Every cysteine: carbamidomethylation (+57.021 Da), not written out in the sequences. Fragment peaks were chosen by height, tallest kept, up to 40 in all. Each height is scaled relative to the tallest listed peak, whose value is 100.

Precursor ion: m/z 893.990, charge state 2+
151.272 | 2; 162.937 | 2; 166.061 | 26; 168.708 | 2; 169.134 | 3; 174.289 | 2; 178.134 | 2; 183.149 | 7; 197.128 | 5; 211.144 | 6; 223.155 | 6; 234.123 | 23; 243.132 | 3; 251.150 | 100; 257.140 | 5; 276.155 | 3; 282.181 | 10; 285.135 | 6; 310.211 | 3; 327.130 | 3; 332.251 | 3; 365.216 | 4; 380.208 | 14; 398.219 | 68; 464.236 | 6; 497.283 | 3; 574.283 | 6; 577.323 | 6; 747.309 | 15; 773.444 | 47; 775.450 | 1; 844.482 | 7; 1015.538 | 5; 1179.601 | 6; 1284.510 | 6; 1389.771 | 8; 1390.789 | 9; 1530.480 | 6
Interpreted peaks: y2 +EK = 276.155 | y4 +ST = 464.236 | y5 +I = 577.323 | y7 +PV = 773.444 | y8 +A = 844.482 | y13 = 1389.771 | b2 +IH = 251.150 | b3 +F = 398.219 | b3-H2O = 380.208 | a2 = 223.155 | PV-CO internal = 169.134 | PL-CO internal = 183.149 | PV internal = 197.128 | PL internal = 211.144 | HF-CO internal = 257.140 | PLA internal = 282.181 | HF internal = 285.135 | PVI internal = 310.211
Peptide call: IHFPLATYAPVISTEK (0.90)
Intensity explained: 71%
Bonds covered: 7 of 15
Stretches of unproven order: I1-H2, P4-Y8, P10-V11, S13-T14, E15-K16

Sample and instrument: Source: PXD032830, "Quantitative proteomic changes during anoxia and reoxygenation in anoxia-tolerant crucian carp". Tissue lysis, acetone precipitation, reduction and alkylation, trypsin digestion, ZipTip C18 cleanup; nano-LC on a 50 cm PepMap C18 column with a Q Exactive, data-dependent top-10 HCD, label-free quantification. Sample details: organism: Carassius carassius. For digestion, trypsin was used. MS used: Q Exactive.